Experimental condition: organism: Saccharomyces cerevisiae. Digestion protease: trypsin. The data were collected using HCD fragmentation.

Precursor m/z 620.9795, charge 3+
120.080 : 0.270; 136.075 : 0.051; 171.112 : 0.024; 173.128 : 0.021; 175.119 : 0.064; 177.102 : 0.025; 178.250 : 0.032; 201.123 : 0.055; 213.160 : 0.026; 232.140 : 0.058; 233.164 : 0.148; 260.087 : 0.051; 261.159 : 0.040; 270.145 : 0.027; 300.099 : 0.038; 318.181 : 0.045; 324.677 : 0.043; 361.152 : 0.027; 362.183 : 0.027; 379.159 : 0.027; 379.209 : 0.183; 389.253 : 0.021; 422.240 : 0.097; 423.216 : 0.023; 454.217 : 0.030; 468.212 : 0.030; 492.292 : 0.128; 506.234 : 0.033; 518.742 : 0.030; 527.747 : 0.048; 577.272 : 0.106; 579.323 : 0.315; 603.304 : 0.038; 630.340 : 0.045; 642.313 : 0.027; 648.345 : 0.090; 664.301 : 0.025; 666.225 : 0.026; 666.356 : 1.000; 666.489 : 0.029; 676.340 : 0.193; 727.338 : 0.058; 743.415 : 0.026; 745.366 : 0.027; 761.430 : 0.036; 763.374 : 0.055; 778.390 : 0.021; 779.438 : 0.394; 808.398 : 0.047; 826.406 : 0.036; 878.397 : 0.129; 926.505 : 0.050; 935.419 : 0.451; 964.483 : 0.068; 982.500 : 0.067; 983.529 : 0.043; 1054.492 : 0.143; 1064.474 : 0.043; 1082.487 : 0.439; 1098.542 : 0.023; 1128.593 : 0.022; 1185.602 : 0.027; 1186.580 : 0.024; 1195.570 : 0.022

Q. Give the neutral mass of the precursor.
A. The expression (m/z − 1.00728) × 3 evaluates to 1859.917 Da.

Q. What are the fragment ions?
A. F immonium = 120.080; Y immonium = 136.075; internal AV = 171.112; internal LS-28 = 173.128; y1 = 175.119; internal LS = 201.123; y2 = 232.140; internal FL-28 = 233.164; internal SDG = 260.087; internal FL = 261.159; internal GFL = 318.181; y6-18^2 = 324.677; y3-17 = 362.183; y3 = 379.209; b9^2 = 468.212; y4 = 492.292; b4 = 506.234; b5 = 577.272; y5 = 579.323; y6-18 = 648.345; y6 = 666.356; b6 = 676.340; b7-18 = 745.366; y7-18 = 761.430; b7 = 763.374; y7 = 779.438; b8 = 878.397; y8 = 926.505; b9 = 935.419; y9 = 983.529; a10 = 1054.492; b10-18 = 1064.474; b10 = 1082.487; b11 = 1195.570

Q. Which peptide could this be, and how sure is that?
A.
1. YRGEAVSDGFLSSLFGR: 0.99

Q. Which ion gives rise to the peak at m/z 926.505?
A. Identity of m/z 926.505: y8 - the last 8 residues (FLSSLFGR), charge 1+.

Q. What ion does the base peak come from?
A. At m/z 666.356: y6, corresponding to the last 6 residues (SSLFGR), charge 1+.

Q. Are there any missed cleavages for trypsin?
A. Missed cleavages: 1; C-terminal to R2.